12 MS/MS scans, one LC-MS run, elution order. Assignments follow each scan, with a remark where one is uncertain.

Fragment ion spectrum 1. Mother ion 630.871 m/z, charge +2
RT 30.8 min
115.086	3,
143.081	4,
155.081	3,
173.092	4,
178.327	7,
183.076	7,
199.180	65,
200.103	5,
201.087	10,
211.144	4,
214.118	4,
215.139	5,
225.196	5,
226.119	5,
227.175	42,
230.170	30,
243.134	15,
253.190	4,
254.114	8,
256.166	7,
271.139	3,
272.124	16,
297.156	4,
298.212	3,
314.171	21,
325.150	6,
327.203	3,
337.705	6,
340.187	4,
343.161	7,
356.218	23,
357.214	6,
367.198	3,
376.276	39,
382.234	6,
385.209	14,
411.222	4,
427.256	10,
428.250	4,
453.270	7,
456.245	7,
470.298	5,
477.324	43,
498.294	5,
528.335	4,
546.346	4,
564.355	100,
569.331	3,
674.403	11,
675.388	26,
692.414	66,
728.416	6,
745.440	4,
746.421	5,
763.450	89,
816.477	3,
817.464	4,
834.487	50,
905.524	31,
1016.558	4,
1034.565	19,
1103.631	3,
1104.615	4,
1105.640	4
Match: LLEAAAQSTK(tmt)
Estimated confidence: confident, 99%
Also possible: none
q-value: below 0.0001
Peak labels: 564.36 y3+, 763.45 y5+, 692.41 y4+, 199.18 a2+, 834.49 y6+, 477.32 y2+, 227.18 b2+, 376.28 y1+, 905.52 y7+, 230.17 intact tag, 675.39 y4-NH3+, 356.22 b3+, 314.17 internal-LEA, 1034.57 y8+, 272.12 internal-EAA, 243.13 internal-LE, 385.21 internal-LEAA, 674.40 y4-H2O+, 427.26 b4+, 201.09 internal-EA, 254.11 internal-EAA-H2O, 453.27 y7++, 183.08 internal-EA-H2O, 343.16 internal-EAAA, 382.23 y5++, 470.30 a5+, 215.14 internal-LE-CO, 498.29 b5+, 200.10 internal-AQ, 746.42 y5-NH3+, 817.46 y6-NH3+, 1016.56 y8-H2O+, 745.44 y5-H2O+, 173.09 internal-EA-CO, 143.08 internal-AA, 214.12 internal-AAA, 546.35 y3-H2O+, 271.14 internal-AAQ, 115.09 internal-AA-CO, 816.48 y6-H2O+, 569.33 b6+

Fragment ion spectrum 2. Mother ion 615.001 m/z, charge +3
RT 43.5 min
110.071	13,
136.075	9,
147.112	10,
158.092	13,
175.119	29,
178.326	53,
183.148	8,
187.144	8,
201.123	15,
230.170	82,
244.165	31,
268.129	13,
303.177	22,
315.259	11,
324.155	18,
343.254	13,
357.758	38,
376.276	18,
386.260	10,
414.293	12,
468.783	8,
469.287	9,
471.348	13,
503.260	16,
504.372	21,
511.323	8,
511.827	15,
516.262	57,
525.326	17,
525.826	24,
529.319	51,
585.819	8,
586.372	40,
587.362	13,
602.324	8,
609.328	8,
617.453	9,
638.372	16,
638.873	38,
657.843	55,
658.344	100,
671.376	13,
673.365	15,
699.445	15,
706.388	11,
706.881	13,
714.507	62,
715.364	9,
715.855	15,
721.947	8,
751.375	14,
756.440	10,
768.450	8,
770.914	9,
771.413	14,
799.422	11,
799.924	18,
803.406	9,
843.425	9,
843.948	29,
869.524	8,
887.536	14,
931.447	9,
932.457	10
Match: (tmt)-LAN(deam)GLGREEAVAEGAR
Estimated confidence: confident, 99%
Also possible: none
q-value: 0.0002
Peak labels: 230.17 intact tag, 657.84 y13++, 529.32 b3+, 175.12 y1+, 303.18 y3+, 799.92 b14++ isotope, 503.26 y5+, 673.37 y7+, 771.41 b13++ isotope, 158.09 y1-NH3+, 343.25 b1+, 414.29 b2+, 799.42 b14++, 315.26 a1+, 706.39 b12++, 756.44 b6+, 932.46 y9+ isotope, 931.45 y9+, 770.91 b13++, 715.36 y14++, 609.33 precursor-NH3+++, 585.82 b9++, 602.32 y6+

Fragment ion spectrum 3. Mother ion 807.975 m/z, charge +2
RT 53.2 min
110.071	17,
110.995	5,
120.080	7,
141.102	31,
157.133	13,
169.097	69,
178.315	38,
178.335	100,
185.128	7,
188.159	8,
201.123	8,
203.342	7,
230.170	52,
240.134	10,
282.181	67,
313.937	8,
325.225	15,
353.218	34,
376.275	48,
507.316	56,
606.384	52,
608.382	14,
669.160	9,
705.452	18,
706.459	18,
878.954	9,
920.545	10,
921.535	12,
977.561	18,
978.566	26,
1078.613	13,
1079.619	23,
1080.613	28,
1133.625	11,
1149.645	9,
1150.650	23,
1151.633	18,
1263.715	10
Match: LAPALATGNTVVMK(tmt)
Estimated confidence: confident, 99%
Also possible: none
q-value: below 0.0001
Peak labels: 282.18 b3+, 507.32 y2+, 230.17 intact tag, 606.38 y3+, 376.28 y1+, 353.22 b4+, 977.56 y7+, 705.45 y4+, 325.23 a4+, 157.13 a2+, 1078.61 y8+, 240.13 internal-APA, 920.55 y6+, 1149.65 y9+, 185.13 b2+

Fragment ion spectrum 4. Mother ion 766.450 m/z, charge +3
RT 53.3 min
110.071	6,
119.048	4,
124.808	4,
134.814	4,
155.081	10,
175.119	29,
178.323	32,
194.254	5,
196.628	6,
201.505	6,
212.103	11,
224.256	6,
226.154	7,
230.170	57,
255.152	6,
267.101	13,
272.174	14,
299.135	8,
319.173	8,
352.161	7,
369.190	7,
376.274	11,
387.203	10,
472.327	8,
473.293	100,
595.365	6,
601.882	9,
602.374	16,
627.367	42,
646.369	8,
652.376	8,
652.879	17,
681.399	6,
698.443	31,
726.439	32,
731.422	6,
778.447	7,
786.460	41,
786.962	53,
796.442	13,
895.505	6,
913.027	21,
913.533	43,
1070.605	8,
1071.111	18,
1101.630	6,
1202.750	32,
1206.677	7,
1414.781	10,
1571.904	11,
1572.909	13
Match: K(tmt)DPGVPNSAPFK(tmt)EALLR
Estimated confidence: probable, 85%
Also possible: none
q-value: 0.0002
Peak labels: 473.29 b2+, 230.17 intact tag, 786.96 y12++ isotope, 913.53 b13++, 627.37 b4+, 786.46 y12++, 726.44 b5+, 1202.75 y8+, 698.44 a5+, 175.12 y1+, 913.03 y15++, 1572.91 y12+ isotope, 212.10 internal-PN, 1571.90 y12+, 155.08 internal-PG, 601.88 y8++, 299.14 internal-PNS, 472.33 y4+

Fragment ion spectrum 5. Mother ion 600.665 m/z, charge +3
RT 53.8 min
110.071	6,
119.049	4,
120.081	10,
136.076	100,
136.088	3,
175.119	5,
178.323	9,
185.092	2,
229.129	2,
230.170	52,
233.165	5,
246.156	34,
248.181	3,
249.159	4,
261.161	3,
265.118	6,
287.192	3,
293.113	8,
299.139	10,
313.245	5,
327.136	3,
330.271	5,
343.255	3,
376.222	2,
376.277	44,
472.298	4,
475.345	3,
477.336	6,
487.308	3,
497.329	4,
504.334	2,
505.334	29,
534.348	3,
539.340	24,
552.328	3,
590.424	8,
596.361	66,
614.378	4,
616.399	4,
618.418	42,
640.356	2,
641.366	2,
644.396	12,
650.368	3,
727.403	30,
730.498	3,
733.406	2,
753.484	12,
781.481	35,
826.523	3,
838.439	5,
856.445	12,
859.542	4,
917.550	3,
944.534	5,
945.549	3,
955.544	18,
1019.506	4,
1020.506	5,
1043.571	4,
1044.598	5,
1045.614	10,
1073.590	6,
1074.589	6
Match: K(tmt)FLYYEMGYK(tmt)
Estimated confidence: probable, 95%
Also possible: none
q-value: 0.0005
Peak labels: 136.08 imm(Y), 596.36 y3+, 230.17 intact tag, 376.28 y1+, 618.42 b3+, 781.48 b4+, 727.40 y4+, 505.33 b2+, 539.34 y2+, 856.45 y5+, 753.48 a4+, 120.08 imm(F), 299.14 internal-YY-CO, 293.11 internal-YE, 590.42 a3+, 1074.59 b6+ isotope, 1073.59 b6+, 477.34 a2+, 265.12 internal-YE-CO, 233.17 internal-FL-CO, 838.44 y5-H2O+, 330.27 a1+, 1019.51 y6+, 261.16 internal-FL, 327.14 internal-YY

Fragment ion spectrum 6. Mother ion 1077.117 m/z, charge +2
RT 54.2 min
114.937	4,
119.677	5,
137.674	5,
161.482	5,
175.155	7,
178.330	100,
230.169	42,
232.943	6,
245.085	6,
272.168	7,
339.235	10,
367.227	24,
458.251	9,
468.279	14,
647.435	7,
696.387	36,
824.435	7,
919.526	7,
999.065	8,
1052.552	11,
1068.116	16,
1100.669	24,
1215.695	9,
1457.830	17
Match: (tmt)-HTLN(deam)QIDSVK(tmt)VWPR selected as M+1
Estimated confidence: likely, 75%
Also possible: none
Peak labels: 230.17 intact tag, 696.39 b4+, 1100.67 y7+, 367.23 b1+, 1068.12 precursor-NH3++, 468.28 b2+, 1052.55 b7+, 339.24 a1+, 1215.70 y8+, 458.25 y3+, 919.53 b6-H2O+, 272.17 y2+, 824.44 b5+

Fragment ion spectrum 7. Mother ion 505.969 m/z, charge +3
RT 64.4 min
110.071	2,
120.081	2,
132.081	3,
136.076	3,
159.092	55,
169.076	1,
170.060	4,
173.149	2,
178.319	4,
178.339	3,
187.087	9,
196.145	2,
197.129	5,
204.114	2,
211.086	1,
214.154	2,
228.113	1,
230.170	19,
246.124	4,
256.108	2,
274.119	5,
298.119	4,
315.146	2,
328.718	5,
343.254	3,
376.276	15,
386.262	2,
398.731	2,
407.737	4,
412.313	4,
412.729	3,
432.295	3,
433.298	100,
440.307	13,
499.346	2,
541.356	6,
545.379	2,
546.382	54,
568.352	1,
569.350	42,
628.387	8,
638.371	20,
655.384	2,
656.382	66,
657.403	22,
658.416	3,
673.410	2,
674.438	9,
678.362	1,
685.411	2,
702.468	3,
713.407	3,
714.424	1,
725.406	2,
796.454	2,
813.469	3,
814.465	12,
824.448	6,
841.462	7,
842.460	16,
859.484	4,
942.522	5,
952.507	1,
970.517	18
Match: (tmt)-PLESWQIGK(tmt)
Estimated confidence: confident, 99%
Also possible: none
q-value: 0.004; Termini: one end was not made by the enzyme
Peak labels: 433.30 y2+, 656.38 b4+, 159.09 imm(W), 546.38 y3+, 569.35 b3+, 638.37 b4-H2O+, 230.17 intact tag, 970.52 b6+, 842.46 b5+, 376.28 y1+, 440.31 b2+, 814.47 a5+, 674.44 y4+, 628.39 a4+, 824.45 b5-H2O+, 541.36 a3+, 942.52 a6+, 274.12 internal-SW, 412.31 a2+, 246.12 internal-SW-CO, 315.15 internal-WQ, 256.11 internal-SW-H2O, 952.51 b6-H2O+

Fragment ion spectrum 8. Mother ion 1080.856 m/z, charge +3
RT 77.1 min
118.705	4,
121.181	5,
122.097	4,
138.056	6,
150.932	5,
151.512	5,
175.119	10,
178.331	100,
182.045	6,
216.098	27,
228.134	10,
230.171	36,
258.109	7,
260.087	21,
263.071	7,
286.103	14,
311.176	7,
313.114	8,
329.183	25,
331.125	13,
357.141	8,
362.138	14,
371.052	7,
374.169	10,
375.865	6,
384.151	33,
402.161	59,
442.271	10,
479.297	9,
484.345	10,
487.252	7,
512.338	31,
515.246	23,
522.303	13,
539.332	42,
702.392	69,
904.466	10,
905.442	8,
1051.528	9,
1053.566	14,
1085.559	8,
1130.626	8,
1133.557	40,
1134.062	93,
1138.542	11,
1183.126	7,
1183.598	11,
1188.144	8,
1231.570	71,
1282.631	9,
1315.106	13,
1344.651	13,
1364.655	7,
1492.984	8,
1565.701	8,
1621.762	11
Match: SGDAAIVDM(ox)VPGK(tmt)PMC(cam)VESFSDYPPLGR
Estimated confidence: probable, 90%
Also possible: none
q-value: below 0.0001
Peak labels: 1134.06 y18++ isotope, 702.39 y6+, 402.16 b5+, 539.33 y5+, 1133.56 y18++, 230.17 intact tag, 384.15 b5-H2O+, 512.34 internal-PGK(tmt), 515.25 b6+, 260.09 b3+, 362.14 internal-VDM(ox), 331.13 b4+, 522.30 y5-NH3+, 1138.54 y10+, 904.47 y8+, 442.27 y4+, 374.17 a5+, 175.12 y1+, 1051.53 y9+, 313.11 b4-H2O+, 258.11 internal-DAA, 487.25 a6+

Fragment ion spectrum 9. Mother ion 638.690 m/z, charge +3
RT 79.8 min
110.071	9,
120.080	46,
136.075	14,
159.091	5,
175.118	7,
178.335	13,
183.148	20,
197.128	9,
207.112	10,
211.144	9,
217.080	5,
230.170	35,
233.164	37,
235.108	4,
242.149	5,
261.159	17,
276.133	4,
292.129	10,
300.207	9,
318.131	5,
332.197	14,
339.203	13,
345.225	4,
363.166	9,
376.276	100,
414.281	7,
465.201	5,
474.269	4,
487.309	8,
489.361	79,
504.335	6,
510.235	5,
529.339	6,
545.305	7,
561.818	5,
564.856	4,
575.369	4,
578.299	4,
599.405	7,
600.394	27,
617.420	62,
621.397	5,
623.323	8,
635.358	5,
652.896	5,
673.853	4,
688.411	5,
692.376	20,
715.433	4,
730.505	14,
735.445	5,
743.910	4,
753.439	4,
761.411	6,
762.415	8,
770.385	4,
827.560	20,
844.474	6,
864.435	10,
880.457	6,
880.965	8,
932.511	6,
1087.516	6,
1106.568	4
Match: FIAYQFTDTPLQIK(tmt)
Estimated confidence: confident, 99%
Also possible: none
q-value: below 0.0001
Peak labels: 376.28 y1+, 489.36 y2+, 617.42 y3+, 120.08 imm(F), 233.16 a2+, 230.17 intact tag, 600.39 y3-NH3+, 827.56 y5+, 183.15 internal-PL-CO, 261.16 b2+, 730.51 y4+, 332.20 b3+, 136.08 imm(Y), 339.20 internal-PLQ, 207.11 internal-AY-CO, 292.13 internal-YQ, 211.14 internal-PL, 363.17 internal-AYQ, 623.32 b5+, 414.28 y5++, 1087.52 b9+, 217.08 internal-TD, 318.13 internal-TDT, 242.15 internal-LQ, 510.24 internal-AYQF, 465.20 internal-FTDT, 235.11 internal-AY, 770.39 b6+, 276.13 internal-QF

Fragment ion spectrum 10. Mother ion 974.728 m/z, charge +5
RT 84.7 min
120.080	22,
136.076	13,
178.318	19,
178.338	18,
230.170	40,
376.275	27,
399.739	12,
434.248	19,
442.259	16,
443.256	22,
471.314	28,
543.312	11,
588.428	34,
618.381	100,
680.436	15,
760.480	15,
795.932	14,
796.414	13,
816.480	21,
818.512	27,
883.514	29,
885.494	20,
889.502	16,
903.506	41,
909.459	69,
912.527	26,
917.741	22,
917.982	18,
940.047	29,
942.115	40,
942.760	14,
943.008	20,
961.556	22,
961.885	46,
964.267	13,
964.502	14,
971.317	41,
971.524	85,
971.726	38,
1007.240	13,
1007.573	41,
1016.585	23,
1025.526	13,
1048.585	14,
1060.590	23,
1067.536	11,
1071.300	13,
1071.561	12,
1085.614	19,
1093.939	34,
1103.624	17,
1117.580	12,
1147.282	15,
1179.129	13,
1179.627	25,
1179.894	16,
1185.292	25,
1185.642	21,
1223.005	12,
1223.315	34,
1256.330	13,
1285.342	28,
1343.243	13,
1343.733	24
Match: (tmt)-GIAFPTSISVNNC(cam)VC(cam)HFSPLK(tmt)SDQDYILK(tmt)EGDLVK(tmt) selected as M+1
Estimated confidence: probable, 95%
Also possible: none
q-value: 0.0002
Peak labels: 618.38 b4+, 961.89 y19+++ isotope, 903.51 b7+, 1007.57 y20+++ isotope, 230.17 intact tag, 588.43 y3+, 940.05 y12++, 883.51 y17+++, 471.31 b3+, 376.28 y1+, 818.51 y10++, 912.53 y18+++, 1060.59 y21+++, 1016.59 b8+, 961.56 y19+++, 120.08 imm(F), 816.48 b6+, 885.49 b7-H2O+, 1085.61 b9-H2O+, 1103.62 b9+, 889.50 y6+, 680.44 y8++, 760.48 y5+, 136.08 imm(Y), 1007.24 y20+++, 1067.54 b17++

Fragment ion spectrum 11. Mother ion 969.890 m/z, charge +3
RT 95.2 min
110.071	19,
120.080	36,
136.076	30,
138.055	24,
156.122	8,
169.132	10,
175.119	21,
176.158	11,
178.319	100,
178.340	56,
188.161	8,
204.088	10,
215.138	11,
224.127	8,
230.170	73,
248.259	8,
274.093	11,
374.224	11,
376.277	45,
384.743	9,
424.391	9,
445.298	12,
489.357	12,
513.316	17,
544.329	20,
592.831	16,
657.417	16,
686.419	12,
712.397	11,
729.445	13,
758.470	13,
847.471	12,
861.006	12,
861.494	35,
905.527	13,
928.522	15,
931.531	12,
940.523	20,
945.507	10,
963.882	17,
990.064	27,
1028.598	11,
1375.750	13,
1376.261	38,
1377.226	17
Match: (tmt)-SGVAITFLTK(tmt)EDSAVFYELK(tmt) selected as M+2
Estimated confidence: probable, 90%
Also possible: none
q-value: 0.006
Peak labels: 230.17 intact tag, 376.28 y1+, 120.08 imm(F), 136.08 imm(Y), 544.33 b4+, 657.42 b5+, 928.52 y5+, 905.53 b7+, 758.47 b6+, 445.30 a3+, 931.53 b14-NH3++, 489.36 y2+, 861.01 b12++, 374.22 b2+

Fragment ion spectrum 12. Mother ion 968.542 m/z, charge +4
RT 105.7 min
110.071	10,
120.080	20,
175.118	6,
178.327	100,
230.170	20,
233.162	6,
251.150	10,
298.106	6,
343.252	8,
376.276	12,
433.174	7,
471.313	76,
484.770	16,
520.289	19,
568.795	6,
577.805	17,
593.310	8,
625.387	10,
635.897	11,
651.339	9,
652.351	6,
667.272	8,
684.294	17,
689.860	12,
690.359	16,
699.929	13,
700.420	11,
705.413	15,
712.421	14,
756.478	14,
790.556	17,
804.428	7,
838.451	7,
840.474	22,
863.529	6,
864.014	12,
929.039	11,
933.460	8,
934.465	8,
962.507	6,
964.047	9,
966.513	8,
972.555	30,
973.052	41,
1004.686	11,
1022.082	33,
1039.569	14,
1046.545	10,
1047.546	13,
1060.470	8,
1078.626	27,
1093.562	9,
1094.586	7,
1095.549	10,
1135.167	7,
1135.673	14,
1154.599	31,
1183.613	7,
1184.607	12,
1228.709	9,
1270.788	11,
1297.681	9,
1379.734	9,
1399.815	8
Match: (tmt)-IQPGSQQADFLDALIVSMDVIQHETIGK(tmt)K(tmt) selected as M+2
Estimated confidence: confident, 99%
Also possible: none
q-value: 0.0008
Peak labels: 471.31 b2+, 973.05 y13++ isotope, 1022.08 y14++, 1154.60 b9+, 972.56 y13++, 1078.63 y15++, 840.47 b6+, 230.17 intact tag, 120.08 imm(F), 790.56 y3+, 1135.67 y16++ isotope, 712.42 b5+, 756.48 y9++, 1039.57 b8+, 699.93 y8++, 376.28 y1+, 1004.69 y5+, 929.04 y12++, 635.90 y7++, 1270.79 y7+, 625.39 b4+, 110.07 imm(H), 964.05 y13-NH3++, 343.25 b1+, 1135.17 y16++, 433.17 internal-VSMD, 863.53 y11++

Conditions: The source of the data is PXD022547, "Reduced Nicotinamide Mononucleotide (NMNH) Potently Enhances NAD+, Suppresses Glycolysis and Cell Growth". The specimen is from Homo sapiens. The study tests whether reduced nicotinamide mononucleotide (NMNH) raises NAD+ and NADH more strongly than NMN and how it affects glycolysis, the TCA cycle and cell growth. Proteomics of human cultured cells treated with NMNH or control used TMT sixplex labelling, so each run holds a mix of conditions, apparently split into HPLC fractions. Conditions of this sample: material: cultured cells. Proteolysis: trypsin. Instrument: Orbitrap Fusion Lumos, HCD.